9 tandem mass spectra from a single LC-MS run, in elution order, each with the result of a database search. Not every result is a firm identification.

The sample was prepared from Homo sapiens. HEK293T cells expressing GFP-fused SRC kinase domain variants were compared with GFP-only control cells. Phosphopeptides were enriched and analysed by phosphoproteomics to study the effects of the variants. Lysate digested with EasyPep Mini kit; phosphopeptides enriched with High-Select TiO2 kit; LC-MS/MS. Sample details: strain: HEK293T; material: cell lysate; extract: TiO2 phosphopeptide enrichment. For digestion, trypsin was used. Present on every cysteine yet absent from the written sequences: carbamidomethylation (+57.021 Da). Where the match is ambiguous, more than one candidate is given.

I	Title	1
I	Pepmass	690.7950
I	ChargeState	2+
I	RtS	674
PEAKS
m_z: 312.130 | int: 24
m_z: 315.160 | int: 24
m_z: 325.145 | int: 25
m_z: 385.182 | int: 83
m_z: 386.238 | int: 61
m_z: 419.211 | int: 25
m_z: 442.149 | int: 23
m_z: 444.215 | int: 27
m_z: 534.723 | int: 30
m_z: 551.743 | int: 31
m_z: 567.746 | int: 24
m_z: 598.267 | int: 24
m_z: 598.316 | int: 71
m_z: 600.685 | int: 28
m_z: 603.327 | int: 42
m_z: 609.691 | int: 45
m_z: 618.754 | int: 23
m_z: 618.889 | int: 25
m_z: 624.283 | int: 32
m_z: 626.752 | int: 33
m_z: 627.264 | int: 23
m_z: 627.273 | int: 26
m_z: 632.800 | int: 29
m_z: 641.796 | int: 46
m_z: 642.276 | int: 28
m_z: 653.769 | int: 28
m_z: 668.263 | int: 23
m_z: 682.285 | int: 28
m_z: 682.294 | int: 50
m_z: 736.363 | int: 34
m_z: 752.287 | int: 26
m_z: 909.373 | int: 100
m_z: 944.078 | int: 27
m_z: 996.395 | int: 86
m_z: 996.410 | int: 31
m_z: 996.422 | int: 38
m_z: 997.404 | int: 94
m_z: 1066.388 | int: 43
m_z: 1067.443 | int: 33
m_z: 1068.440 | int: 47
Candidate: GAANASGSS[+79.9663]PDAPAK [likely]; or GAANASGS[+79.9663]SPDAPAK [unlikely]
The peaks do not settle the modification site.
From protein: Triple functional domain protein (TRIO, O75962)
Annotated peaks for the leading candidate:
386.238,y4
598.316,y6 +PD
909.373,y9 +GSS[+79.9663]
996.410,y10 +S
1067.443,y11 +A
626.752,y13^2+ +AN
385.182,b5
1066.388,b12
653.769,y14-NH3^2+
598.267,b8-H2O
641.796,precursor-H3PO4^2+
682.285,precursor-NH3^2+

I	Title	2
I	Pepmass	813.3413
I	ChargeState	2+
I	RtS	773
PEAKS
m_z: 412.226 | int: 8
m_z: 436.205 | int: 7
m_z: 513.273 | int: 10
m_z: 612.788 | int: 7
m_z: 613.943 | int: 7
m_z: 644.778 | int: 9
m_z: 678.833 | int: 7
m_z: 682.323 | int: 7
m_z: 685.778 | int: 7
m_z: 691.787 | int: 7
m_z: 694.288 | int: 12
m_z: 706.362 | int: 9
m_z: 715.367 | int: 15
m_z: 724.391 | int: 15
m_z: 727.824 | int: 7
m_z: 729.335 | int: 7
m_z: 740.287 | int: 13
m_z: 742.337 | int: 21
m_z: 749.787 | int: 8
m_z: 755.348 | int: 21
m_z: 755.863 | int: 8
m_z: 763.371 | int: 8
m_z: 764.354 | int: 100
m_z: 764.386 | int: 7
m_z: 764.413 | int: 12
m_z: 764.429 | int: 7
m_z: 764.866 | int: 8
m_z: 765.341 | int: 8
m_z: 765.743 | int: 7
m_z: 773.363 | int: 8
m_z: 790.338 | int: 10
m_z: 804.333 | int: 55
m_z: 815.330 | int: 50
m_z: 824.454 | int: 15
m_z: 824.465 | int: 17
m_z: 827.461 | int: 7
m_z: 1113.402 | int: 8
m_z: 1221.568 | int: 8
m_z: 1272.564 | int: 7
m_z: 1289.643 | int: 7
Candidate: THS[+79.9663]AGTS[+79.9663]PTITHQK [unlikely]; or T[+79.9663]HSAGTS[+79.9663]PTITHQK [unlikely]; or THS[+79.9663]AGT[+79.9663]SPTITHQK [unlikely]; or THSAGT[+79.9663]S[+79.9663]PTITHQK [unlikely]
The peaks do not settle the modification site.
Annotated peaks for the leading candidate:
412.226,y3 +HQK
513.273,y4 +T
824.465,y7 +PTI
694.288,y12^2+
1113.402,b10
740.287,b13^2+ +THQ
685.778,y12-NH3^2+
764.354,precursor-H3PO4^2+
804.333,precursor-H2O^2+

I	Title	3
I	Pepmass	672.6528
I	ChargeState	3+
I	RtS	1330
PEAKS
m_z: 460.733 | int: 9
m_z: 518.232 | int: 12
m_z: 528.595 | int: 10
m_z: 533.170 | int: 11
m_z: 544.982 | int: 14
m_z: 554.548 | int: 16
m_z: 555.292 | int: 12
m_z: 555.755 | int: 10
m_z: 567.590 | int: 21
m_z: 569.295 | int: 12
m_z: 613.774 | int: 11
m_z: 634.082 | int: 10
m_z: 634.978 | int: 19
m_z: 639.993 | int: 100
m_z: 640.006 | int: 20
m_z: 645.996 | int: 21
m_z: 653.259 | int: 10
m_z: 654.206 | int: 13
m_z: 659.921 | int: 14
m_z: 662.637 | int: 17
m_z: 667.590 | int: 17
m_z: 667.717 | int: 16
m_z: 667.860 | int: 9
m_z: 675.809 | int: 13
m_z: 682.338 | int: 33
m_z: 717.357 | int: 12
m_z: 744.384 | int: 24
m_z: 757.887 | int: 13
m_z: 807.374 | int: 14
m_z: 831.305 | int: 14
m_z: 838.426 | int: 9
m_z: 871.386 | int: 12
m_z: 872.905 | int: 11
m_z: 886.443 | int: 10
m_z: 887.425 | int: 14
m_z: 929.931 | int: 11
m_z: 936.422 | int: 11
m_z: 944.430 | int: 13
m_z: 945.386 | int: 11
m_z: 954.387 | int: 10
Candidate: SRIES[+79.9663]PERTDVYVEQK [likely]; or S[+79.9663]RIESPERTDVYVEQK [unlikely]
The peaks do not settle the modification site.
From protein: Zinc finger and BTB domain-containing protein 34 (ZBTB34, Q8NCN2)
Annotated peaks for the leading candidate:
569.295,y9^2+
682.338,y11^2+ +PE
653.259,b5
518.232,b8^2+ +PER
675.809,b11^2+ +TDV
871.386,b14^2+ +YVE
757.887,b13-H3PO4^2+
639.993,precursor-H3PO4^3+

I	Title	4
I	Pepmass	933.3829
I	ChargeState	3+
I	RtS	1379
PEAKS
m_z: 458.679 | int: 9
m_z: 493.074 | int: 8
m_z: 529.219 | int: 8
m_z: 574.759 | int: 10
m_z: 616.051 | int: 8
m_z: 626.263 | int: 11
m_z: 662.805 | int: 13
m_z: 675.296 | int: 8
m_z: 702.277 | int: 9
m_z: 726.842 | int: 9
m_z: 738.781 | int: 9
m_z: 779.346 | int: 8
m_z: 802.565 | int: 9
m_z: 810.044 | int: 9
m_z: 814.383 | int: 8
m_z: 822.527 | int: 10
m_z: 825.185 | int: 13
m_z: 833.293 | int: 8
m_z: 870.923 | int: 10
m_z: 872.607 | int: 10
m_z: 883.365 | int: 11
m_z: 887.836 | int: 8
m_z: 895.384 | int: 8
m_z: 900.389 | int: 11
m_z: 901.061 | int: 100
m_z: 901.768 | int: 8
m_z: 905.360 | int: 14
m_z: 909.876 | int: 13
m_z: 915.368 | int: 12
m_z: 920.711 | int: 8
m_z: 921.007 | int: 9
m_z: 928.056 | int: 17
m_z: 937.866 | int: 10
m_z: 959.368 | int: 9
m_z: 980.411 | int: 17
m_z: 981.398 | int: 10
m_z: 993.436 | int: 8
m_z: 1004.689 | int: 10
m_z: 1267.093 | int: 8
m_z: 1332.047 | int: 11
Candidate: HQEVQDQDPVFQGSDSSGYQS[+79.9663]DHK [unlikely]; or HQEVQDQDPVFQGSDSSGY[+79.9663]QSDHK [unlikely]; or HQEVQDQDPVFQGSDS[+79.9663]SGYQSDHK [unlikely]; or HQEVQDQDPVFQGS[+79.9663]DSSGYQSDHK [unlikely]
The peaks do not settle the modification site.
Annotated peaks for the leading candidate:
909.876,y16^2+
980.411,b8

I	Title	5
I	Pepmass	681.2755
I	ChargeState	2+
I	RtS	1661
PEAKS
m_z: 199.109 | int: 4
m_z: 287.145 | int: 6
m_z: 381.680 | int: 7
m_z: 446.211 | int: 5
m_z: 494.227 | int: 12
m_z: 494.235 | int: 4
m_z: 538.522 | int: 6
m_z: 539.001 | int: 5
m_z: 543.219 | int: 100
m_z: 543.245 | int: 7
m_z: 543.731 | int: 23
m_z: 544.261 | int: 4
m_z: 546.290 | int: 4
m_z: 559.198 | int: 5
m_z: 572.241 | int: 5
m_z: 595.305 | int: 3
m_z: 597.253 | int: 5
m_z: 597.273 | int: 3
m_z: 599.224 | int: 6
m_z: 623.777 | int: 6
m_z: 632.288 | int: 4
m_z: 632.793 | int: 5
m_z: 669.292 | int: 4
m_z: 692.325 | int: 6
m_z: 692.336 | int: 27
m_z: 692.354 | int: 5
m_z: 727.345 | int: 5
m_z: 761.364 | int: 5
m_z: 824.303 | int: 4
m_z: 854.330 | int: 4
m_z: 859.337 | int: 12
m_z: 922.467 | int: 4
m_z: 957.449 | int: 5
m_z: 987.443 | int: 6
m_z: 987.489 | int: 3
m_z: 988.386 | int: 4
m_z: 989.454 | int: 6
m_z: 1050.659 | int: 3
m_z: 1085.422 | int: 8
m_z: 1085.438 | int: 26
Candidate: FEPES[+79.9663]PGFESR [confident]
Modifications: phosphorylation on S5; Elemental formula: C57H81N14O23P; Explained intensity: 54%; Bonds covered: 4 of 10; From protein: Zinc finger protein 768 (ZNF768, Q9H5H4)
Annotated peaks:
692.336,y6
859.337,y7 +S[+79.9663]
988.386,y8 +E
1085.422,y9 +P
543.219,y9^2+
761.364,y7-H3PO4
987.443,y9-H3PO4
494.227,y9-H3PO4^2+
599.224,y10-NH3^2+
572.241,b5-H3PO4
669.292,b6-H3PO4
632.288,precursor-H3PO4^2+
632.793,precursor-H3PO4^2+ isotope

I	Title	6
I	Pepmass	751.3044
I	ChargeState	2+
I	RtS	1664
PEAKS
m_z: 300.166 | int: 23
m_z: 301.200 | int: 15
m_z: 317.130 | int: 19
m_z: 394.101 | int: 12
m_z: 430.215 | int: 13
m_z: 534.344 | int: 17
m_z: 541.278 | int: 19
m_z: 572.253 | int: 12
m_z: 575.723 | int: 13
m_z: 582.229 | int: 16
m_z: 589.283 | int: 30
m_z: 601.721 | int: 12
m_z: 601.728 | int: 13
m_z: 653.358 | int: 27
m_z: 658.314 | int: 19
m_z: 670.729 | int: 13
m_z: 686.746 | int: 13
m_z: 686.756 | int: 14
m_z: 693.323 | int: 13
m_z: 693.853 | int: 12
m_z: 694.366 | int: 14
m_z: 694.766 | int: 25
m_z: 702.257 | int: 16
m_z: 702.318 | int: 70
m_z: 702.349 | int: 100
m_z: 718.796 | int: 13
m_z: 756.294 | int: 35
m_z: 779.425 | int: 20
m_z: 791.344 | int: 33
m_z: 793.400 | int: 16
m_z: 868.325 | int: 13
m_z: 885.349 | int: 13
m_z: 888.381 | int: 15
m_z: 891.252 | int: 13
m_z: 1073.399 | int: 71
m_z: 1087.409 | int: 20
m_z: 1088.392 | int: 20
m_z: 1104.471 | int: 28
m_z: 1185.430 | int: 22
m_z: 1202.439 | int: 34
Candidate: IWEGMESSGGS[+79.9663]PGK [probable]
Modifications: phosphorylation on S11; Elemental formula: C60H93N16O25PS; Explained intensity: 40%; Bonds covered: 6 of 13; From protein: Pleckstrin homology domain-containing family G member 3 (PLEKHG3, A1L390)
Annotated peaks:
582.229,y6
756.294,y8 +SS
885.349,y9 +E
1073.399,y11 +GM
1202.439,y12 +E
601.721,y12^2+
694.766,y13^2+ +W
300.166,b2 +IW
658.314,y8-H3PO4
1104.471,y12-H3PO4
1185.430,y12-NH3
702.318,precursor-H3PO4^2+

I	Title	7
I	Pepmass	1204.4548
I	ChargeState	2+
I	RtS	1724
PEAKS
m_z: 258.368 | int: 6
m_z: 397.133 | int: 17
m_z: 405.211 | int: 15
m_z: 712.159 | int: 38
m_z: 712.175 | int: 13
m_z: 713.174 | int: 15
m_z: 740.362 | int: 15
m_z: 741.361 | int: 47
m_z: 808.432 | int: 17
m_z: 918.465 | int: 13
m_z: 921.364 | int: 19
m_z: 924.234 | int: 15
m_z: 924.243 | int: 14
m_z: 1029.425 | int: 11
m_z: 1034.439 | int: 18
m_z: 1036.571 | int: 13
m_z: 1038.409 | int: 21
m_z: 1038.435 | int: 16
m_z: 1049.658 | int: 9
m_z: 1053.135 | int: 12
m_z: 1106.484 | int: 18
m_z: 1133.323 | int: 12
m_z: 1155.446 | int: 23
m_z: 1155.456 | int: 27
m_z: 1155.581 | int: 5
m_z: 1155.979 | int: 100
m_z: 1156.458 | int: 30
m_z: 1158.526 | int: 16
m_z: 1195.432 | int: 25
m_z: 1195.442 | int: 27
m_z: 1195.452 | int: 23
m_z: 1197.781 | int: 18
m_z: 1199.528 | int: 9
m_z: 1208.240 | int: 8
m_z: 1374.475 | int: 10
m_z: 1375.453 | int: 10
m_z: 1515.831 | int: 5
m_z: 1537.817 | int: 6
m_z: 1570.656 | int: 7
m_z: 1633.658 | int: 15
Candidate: GCDS[+79.9663]PDPDTSYVLT[+79.9663]PHTEEK [likely]; or GCDSPDPDTS[+79.9663]YVLT[+79.9663]PHTEEK [unlikely]; or GCDS[+79.9663]PDPDTSYVLTPHT[+79.9663]EEK [unlikely]; or GCDSPDPDTSY[+79.9663]VLT[+79.9663]PHTEEK [unlikely]
The peaks do not settle the modification site.
From protein: Myocyte-specific enhancer factor 2A (MEF2A, Q02078)
Annotated peaks for the leading candidate:
740.362,y6
921.364,y7 +T[+79.9663]
1034.439,y8 +L
1038.409,y17^2+
712.159,b6
924.243,b8 +PD
1374.475,b12
1029.425,y17-H2O^2+
1155.456,precursor-H3PO4^2+
1195.452,precursor-H2O^2+

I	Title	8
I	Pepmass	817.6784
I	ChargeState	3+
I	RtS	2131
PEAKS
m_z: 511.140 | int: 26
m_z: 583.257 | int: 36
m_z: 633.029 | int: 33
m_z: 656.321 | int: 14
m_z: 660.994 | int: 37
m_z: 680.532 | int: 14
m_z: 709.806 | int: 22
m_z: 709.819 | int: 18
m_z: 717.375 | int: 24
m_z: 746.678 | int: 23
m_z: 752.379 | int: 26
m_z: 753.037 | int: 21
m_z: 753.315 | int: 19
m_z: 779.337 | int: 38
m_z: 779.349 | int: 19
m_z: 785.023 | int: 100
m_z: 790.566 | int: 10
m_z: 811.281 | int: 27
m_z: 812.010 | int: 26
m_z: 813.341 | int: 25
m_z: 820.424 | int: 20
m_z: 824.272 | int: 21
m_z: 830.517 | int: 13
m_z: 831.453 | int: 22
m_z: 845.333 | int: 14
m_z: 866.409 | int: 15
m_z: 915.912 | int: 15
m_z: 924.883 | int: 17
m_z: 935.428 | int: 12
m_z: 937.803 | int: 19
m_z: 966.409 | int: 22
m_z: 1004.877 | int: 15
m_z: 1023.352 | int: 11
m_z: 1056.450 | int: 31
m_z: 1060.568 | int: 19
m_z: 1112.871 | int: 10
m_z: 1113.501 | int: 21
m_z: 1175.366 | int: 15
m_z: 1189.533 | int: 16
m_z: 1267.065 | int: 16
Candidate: KNS[+79.9663]ITEIS[+79.9663]DNEDDLLEYHR [likely]; or KNSIT[+79.9663]EIS[+79.9663]DNEDDLLEYHR [unlikely]
The peaks do not settle the modification site.
From protein: Pleckstrin homology-like domain family B member 1 (PHLDB1, Q86UU1)
Annotated peaks for the leading candidate:
717.375,y5
1189.533,y9
709.819,y11^2+ +DN
753.315,b6
866.409,b7 +I
811.281,b13^2+
915.912,y15-H3PO4^2+
935.428,b8-H3PO4
785.023,precursor-H3PO4^3+
812.010,precursor-NH3^3+

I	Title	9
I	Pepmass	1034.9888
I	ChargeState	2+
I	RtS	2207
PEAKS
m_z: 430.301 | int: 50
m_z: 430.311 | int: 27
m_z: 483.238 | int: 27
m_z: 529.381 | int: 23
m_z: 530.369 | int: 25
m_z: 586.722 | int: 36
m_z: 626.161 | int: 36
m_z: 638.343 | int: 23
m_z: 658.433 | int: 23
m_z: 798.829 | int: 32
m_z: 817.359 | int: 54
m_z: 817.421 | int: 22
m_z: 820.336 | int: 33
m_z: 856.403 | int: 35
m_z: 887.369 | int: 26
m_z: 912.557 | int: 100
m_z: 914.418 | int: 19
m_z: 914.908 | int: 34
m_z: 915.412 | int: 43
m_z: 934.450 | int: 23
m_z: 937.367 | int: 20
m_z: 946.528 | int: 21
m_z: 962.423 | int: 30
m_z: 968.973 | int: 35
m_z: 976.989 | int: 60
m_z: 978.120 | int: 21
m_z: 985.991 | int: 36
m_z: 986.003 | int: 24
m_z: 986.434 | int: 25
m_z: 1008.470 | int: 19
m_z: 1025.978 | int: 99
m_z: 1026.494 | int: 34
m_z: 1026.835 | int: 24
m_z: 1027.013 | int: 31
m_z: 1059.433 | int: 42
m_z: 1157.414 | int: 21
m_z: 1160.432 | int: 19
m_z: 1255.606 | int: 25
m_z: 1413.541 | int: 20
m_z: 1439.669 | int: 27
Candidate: QLMEQDAS[+79.9663]SSPSAQVIGLK [possible]; or QLMEQDASSS[+79.9663]PSAQVIGLK [unlikely]; or QLMEQDASS[+79.9663]SPSAQVIGLK [unlikely]
The peaks do not settle the modification site.
From protein: Oxysterol-binding protein-related protein 3 (OSBPL3, Q9H4L5)
Annotated peaks for the leading candidate:
430.301,y4
529.381,y5 +V
912.557,y9
1439.669,y14
914.418,y17^2+ +MEQ
1157.414,b10
1059.433,b10-H3PO4
985.991,precursor-H3PO4^2+
1025.978,precursor-H2O^2+